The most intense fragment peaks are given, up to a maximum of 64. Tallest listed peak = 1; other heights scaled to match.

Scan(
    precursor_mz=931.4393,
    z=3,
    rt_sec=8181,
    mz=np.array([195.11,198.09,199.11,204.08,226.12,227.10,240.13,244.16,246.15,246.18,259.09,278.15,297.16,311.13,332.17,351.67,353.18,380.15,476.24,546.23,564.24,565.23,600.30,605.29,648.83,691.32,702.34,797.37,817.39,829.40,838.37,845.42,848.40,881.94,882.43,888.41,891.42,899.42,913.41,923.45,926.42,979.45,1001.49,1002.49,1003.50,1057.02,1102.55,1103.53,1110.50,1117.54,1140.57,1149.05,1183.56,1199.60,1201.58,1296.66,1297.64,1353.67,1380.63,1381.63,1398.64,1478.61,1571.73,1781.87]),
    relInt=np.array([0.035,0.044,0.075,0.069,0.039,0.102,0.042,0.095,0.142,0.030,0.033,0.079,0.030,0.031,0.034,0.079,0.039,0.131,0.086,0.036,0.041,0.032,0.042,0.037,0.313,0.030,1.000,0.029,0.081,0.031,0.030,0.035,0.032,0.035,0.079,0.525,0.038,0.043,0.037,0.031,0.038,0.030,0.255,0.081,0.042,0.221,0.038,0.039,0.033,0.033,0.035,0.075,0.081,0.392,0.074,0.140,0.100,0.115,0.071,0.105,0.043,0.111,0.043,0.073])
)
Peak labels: 246.15 is y2 +AR | 476.24 is y4 +TE | 605.29 is y5 +E | 702.34 is y6 +P | 351.67 is y6 2+ | 888.41 is y7 +W | 1001.49 is y8 +L | 1102.55 is y9 +T | 1199.60 is y10 +P | 600.30 is y10 2+ | 1296.66 is y11 +P | 648.83 is y11 2+ | 1353.67 is y12 +G | 1571.73 is y14 +SM | 1781.87 is y16 +PI | 1057.02 is y19 2+ +PPH | 1149.05 is y21 2+ +PS | 882.43 is y16-H2O 2+ | 1183.56 is y22-H3PO4 2+ | 311.13 is b3-H2O | 913.41 is b9-H3PO4 | 1398.64 is b14-H3PO4 | 1478.61 is b14-H2O | 195.11 is int. PP | 199.11 is int. PT | 227.10 is int. PE | 353.18 is int. GPPT
Candidate: EAQS[+79.9663]PSPPHPISMGPPTLWPETEAR 0.80; or EAQSPS[+79.9663]PPHPISMGPPTLWPETEAR 0.05
Neutral mass: 2791.296 Da

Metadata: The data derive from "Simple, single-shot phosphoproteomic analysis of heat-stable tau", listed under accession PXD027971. Organisms in this study: Macaca mulatta and Rattus norvegicus. The sample: material: dorsolateral prefrontal cortex; time: 25.3 years of age; age group: aged; extract: heat-stable fraction, TiO2 phosphopeptide enrichment. The digesting enzyme was trypsin. The spectra were recorded on Q Exactive.